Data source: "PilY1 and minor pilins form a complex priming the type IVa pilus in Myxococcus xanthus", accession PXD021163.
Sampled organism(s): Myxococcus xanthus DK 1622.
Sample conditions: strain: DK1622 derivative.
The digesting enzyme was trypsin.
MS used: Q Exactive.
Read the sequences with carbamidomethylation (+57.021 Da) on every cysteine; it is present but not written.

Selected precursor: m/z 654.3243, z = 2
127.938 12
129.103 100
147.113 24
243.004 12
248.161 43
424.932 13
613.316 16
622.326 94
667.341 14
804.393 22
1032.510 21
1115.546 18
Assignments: {"147.113": "y1 +K", "248.161": "y2 +T", "667.341": "y5 +YQQ", "804.393": "y6 +H", "1032.510": "y8 +LD", "129.103": "y1-H2O", "1115.546": "y9-CH4SO", "622.326": "prec-CH4SO++"}
Peptide: KM(ox)LDHYQQTK [confident, 99%]
PTMs: oxidation on M2
Precursor mass error: +0.1 ppm
Protein match: Aldehyde dehydrogenase family protein (MXAN_5040, Q1D2C8)
Location: 483-492
Neutral mass: 1306.634 Da
Order not fixed by the main ion series: K1-M2, L3-D4, Y6-Q8